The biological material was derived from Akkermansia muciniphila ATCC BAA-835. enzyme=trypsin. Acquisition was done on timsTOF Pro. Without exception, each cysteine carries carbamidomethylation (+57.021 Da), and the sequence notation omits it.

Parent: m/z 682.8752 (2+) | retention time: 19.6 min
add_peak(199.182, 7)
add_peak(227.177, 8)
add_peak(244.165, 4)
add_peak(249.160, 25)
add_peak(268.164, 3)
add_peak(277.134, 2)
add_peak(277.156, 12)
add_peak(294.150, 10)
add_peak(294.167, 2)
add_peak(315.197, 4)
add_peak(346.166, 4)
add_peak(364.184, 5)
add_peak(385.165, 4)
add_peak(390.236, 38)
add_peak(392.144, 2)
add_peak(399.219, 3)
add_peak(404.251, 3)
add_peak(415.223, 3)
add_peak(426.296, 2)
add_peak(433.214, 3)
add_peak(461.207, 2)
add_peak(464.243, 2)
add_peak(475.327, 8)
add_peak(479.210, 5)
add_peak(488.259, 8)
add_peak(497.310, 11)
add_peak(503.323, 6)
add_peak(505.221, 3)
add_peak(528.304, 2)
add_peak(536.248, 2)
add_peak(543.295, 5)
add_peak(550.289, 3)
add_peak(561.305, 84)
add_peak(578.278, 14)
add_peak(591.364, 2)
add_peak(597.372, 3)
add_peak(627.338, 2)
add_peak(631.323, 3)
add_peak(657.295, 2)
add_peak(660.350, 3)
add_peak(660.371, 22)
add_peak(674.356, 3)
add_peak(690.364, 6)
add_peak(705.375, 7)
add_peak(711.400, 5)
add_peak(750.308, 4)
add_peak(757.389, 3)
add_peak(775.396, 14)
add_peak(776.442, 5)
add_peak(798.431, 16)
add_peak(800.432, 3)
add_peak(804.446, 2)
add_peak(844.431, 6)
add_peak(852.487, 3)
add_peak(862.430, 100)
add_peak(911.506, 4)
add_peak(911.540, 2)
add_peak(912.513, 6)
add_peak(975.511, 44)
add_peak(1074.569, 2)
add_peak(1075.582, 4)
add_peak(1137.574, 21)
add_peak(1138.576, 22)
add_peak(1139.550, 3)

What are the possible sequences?
LIYISDVPGIM[Oxidation]K (near certain, 99%)

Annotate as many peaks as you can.
y8 (862.430), y5 (561.305), y9 (975.511), b3 (390.236), int. IY-CO (249.160), y10 (1138.576), y6 (660.371), y8-CH4SO (798.431), y7 (775.396), int. IY (277.156), y2 (294.150), y9^2 (488.259), b2 (227.177), a4 (475.327), b6 (705.375), a2 (199.182), b4 (503.323), int. YISD (479.210), int. YIS (364.184), y7-CH4SO (711.400), int. PGI (268.164), precursor-NH3^2 (674.356), y7-H2O (757.389), b7 (804.446)

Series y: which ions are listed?
y2, y5, y6, y7, y8, y9 and y10.

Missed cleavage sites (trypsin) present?
No, none.